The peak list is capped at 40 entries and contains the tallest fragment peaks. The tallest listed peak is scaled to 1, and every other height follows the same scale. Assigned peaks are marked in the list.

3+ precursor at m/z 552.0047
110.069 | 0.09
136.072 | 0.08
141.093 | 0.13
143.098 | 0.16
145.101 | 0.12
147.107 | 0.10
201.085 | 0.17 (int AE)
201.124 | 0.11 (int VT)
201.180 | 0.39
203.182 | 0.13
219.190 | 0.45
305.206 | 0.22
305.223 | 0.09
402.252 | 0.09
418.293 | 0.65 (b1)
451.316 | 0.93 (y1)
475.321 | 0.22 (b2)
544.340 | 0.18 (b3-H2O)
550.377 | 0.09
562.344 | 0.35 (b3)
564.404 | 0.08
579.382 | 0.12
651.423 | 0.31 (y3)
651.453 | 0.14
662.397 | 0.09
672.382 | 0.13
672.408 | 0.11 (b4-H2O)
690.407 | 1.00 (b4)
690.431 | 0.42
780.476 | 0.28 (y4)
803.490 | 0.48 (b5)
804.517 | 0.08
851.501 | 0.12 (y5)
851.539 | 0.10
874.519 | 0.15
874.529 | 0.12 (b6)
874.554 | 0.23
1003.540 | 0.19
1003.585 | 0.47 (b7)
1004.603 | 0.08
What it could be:
#1 (itraq8)-IGSQIAEVTK(itraq8)	high
Mods: an iTRAQ 8-plex tag on the N-terminus and an iTRAQ 8-plex tag on K10 | Calculated mass: 1652.9922 Da | Precursor mass error: +0.0 ppm | Intensity explained: 58% | Bonds covered: 8 of 9 | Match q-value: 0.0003 | Order not shown by the fragments: V8-T9

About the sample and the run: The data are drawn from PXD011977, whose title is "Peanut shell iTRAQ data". Source species: Arachis hypogaea. Sample conditions: run type: fraction series; material: shell; extract: high-pH reversed-phase peptide fraction; itraq channels: mixed treatment conditions. Digestion enzyme: trypsin. The spectra were recorded on TripleTOF 5600.